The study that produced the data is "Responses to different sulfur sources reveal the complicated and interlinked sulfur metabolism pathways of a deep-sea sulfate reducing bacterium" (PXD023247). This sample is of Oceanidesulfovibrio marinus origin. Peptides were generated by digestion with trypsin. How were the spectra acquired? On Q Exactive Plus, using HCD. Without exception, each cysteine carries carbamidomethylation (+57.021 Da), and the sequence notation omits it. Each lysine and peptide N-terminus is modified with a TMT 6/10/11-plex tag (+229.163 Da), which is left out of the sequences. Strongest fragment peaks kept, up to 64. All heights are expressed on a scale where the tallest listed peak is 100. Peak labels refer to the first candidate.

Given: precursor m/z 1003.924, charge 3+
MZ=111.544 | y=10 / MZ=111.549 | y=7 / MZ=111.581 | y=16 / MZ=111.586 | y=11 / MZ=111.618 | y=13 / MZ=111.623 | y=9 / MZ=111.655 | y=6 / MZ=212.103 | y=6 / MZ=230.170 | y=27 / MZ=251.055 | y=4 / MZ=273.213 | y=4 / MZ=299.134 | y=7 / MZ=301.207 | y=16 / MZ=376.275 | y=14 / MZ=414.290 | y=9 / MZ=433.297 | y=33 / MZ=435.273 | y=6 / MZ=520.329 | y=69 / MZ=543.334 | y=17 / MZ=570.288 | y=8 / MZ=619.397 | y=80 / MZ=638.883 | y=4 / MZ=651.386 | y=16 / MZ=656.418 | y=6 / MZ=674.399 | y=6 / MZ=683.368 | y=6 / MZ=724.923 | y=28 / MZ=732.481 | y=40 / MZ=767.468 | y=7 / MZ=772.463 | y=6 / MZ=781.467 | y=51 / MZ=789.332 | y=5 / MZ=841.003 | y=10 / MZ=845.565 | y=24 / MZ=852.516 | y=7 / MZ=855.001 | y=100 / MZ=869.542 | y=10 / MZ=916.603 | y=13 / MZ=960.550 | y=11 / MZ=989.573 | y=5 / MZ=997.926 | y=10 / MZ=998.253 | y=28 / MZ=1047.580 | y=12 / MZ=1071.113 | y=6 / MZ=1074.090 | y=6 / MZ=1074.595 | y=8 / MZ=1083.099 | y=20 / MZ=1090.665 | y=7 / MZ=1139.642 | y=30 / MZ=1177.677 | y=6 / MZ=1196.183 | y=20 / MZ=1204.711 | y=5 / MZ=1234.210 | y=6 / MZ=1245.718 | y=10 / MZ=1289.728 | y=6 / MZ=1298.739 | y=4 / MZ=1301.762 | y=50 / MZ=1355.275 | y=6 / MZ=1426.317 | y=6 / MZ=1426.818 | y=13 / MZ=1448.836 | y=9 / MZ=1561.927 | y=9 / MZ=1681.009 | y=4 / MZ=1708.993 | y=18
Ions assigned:
- 376.275: y1
- 433.297: y2
- 520.329: y3
- 619.397: y4
- 732.481: y5
- 845.565: y6
- 916.603: y7
- 1090.665: y9
- 1204.711: y10
- 1301.762: y11
- 651.386: y11 2+
- 1071.113: y19 2+
- 1234.210: y22 2+
- 1298.739: y23 2+
- 1355.275: y24 2+
- 301.207: b1
- 414.290: b2
- 543.334: b3
- 656.418: b4
- 869.542: b6
- 435.273: b6 2+
- 1177.677: b9
- 638.883: b10 2+
- 674.399: b11 2+
- 1448.836: b12
- 724.923: b12 2+
- 1561.927: b13
- 781.467: b13 2+
- 1708.993: b14
- 855.001: b14 2+
- 960.550: b16 2+
- 1047.580: b18 2+
- 1083.099: b19 2+
- 1139.642: b20 2+
- 1196.183: b21 2+
- 1245.718: b22 2+
- 1289.728: y23-H2O 2+
- 852.516: b6-NH3
- 772.463: b13-H2O 2+
- 1074.090: b19-H2O 2+
- 1074.595: b19-NH3 2+
- 273.213: a1
- 1681.009: a14
- 997.926: precursor-H2O 3+
- 998.253: precursor-NH3 3+
- 212.103: internal-PN
- 299.134: internal-PNS
- 570.288: internal-PNSSAL
- 230.170: cleaved tag
Likeliest peptide: ALEIGRPPNVATLFPNSSALIVSGK - 0.99
PTMs: only the fixed ones; Theoretical neutral mass: 3008.7428 Da; Explained intensity: 88%; Bond coverage: 20 of 24; Residues the ladder does not order: G5-R6, P7-N9